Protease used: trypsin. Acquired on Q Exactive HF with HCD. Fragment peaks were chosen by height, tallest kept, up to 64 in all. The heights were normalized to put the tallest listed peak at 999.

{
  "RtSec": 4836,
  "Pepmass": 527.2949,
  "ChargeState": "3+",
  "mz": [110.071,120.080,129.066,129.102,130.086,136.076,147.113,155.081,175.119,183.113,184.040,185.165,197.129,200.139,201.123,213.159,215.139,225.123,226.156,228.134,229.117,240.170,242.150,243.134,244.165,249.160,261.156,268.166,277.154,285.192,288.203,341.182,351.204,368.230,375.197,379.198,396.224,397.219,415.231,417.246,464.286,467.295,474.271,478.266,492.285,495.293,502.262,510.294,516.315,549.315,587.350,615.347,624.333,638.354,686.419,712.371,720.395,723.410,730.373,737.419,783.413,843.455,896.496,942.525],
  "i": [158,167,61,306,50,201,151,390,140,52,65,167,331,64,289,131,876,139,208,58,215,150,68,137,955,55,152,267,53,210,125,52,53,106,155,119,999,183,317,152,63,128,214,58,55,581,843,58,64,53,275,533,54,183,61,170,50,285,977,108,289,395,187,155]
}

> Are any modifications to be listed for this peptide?
No modifications to list.

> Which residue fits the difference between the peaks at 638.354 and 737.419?
With a residue mass of 99.068, valine (V) matches the gap of 99.065.

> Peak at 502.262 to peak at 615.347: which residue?
Between the peaks lies a gap of 113.085, matching leucine or isoleucine (L/I), for which the residue mass is 113.084.

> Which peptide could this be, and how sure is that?
ELPGLQVLDLSGNPK
Estimated confidence: 99%

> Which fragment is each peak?
129.10 = y1-18, 130.09 = y1-17, 147.11 = y1, 155.08 = int. PG, 183.11 = int. LS-18, 185.17 = int. VL-28, 200.14 = int. QV-28, 201.12 = int. LS, 213.16 = int. VL, 215.14 = a2, 225.12 = b2-18, 226.16 = y2-18, 228.13 = int. QV, 229.12 = int. LD, 242.15 = int. LQ, 243.13 = b2, 244.17 = y2, 268.17 = int. LPG, 341.18 = y3-17, 379.20 = b4-18, 396.22 = int. PGLQ, 397.22 = y4-18, 415.23 = y4, 492.29 = b5-18, 495.29 = int. PGLQV, 502.26 = y5, 510.29 = b5, 615.35 = y6, 638.35 = b6, 720.40 = b7-17, 730.37 = y7, 737.42 = b7, 843.46 = y8, 942.53 = y9

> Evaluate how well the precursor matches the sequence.
The m/z should be 527.2945 in theory, so the error is +0.7 ppm.

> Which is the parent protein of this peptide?
Tsukushi (TSKU, Q8WUA8), residues 252 to 266.

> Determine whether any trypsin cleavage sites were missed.
It has none.

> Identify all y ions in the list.
y1, y2, y4, y5, y6, y7, y8 and y9.